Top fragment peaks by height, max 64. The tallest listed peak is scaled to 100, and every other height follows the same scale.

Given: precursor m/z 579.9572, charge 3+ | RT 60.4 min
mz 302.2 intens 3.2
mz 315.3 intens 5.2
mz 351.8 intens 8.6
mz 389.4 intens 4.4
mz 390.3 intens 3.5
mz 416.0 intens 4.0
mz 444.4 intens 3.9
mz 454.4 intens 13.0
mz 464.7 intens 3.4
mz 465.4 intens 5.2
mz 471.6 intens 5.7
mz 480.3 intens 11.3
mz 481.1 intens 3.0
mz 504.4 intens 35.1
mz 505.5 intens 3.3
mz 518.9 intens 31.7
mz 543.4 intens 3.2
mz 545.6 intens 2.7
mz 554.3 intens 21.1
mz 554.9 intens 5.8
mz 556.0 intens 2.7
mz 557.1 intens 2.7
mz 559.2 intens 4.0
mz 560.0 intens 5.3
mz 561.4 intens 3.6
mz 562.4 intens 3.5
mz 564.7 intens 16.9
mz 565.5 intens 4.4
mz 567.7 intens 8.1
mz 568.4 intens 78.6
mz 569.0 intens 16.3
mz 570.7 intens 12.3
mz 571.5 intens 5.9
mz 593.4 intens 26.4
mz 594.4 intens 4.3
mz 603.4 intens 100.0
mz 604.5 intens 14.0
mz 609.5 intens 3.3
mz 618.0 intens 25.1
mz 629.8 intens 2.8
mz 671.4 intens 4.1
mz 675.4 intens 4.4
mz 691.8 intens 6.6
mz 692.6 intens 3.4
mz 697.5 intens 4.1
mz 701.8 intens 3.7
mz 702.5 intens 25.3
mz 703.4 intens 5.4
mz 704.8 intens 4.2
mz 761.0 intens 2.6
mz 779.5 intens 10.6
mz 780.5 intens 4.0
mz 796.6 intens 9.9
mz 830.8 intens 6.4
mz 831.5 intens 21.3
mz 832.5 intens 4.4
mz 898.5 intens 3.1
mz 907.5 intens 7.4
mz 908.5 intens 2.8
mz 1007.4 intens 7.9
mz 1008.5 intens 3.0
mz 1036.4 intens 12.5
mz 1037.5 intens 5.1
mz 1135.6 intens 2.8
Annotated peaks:
389.4 → y4+
504.4 → y5+ +D
603.4 → y6+ +V
302.2 → y6++
702.5 → y7+ +V
351.8 → y7++
831.5 → y8+ +E
593.4 → b5+
779.5 → b6+ +W
907.5 → b7+ +Q
454.4 → b7++
1036.4 → b8+ +E
518.9 → b8++
1135.6 → b9+ +V
568.4 → b9++
618.0 → b10++ +V
675.4 → b11++ +D
761.0 → b13++ +NG
480.3 → b4+ or y9++
796.6 → b14++ or y14-H2O++
505.5 → y5+ isotope
594.4 → b5+ isotope
604.5 → y6+ isotope
703.4 → y7+ isotope
780.5 → b6+ isotope
832.5 → y8+ isotope
908.5 → b7+ isotope
1037.5 → b8+ isotope
Peptide: KGYMIWQEVVDNGAK (confidence 99%)
Elemental formula: C78H120N20O23S
Precursor error: -3.3 ppm
Matched intensity: 70%
Backbone bonds with an ion: 8 of 14
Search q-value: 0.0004
Residues the ladder does not order: K1-I5, N12-G13, A14-K15

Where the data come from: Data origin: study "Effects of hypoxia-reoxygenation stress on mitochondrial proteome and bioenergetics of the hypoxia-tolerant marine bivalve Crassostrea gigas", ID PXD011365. The sample is from Magallana gigas. Sample conditions: material: gill mitochondria. The proteins underwent trypsin digestion. Frag. method: CID. Fragment tolerance: 0.5 m/z.